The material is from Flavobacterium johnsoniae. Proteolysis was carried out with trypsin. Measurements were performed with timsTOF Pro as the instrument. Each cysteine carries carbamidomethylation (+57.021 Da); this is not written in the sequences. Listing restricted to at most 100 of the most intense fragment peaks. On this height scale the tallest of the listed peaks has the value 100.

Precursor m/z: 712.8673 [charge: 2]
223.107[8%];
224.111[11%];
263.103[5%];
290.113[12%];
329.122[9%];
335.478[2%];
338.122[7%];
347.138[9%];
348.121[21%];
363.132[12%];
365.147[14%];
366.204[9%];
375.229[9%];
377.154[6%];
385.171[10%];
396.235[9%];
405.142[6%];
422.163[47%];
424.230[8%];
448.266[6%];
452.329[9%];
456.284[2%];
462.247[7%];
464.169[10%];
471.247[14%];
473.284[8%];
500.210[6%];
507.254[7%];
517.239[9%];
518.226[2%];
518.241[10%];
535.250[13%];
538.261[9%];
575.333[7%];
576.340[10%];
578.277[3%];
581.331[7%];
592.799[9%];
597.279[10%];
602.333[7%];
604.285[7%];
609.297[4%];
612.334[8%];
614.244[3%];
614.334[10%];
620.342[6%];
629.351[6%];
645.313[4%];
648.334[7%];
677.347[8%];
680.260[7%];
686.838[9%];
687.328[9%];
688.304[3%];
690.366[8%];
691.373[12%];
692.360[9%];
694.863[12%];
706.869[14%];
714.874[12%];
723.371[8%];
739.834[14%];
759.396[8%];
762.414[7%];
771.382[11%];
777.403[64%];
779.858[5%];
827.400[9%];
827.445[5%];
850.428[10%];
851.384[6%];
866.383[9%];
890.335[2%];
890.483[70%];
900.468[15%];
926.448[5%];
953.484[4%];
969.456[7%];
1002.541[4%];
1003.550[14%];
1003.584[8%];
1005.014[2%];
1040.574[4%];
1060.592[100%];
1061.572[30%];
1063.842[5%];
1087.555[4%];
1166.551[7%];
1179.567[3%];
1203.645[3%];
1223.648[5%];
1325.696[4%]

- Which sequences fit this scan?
  NSYGIISDISEVK
ID confidence: 99%

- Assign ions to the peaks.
  b3-H2O 347.138 | b3-NH3 348.121 | b3 365.147 | y3 375.229 | b4-NH3 405.142 | b4 422.163 | y4 462.247 | a5 507.254 | b5-H2O 517.239 | b5-NH3 518.226 | b5 535.250 | y5 575.333 | y11^2 612.334 | a6 620.342 | b6 648.334 | y6 690.366 | y7-H2O 759.396 | y7 777.403 | y8 890.483 | y9 1003.550 | y10 1060.592 | b11 1179.567 | y11 1223.648

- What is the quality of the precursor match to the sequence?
  A theoretical m/z of 712.8670 puts the error at +0.4 ppm.

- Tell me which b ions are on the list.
  b3, b4, b5, b6 and b11.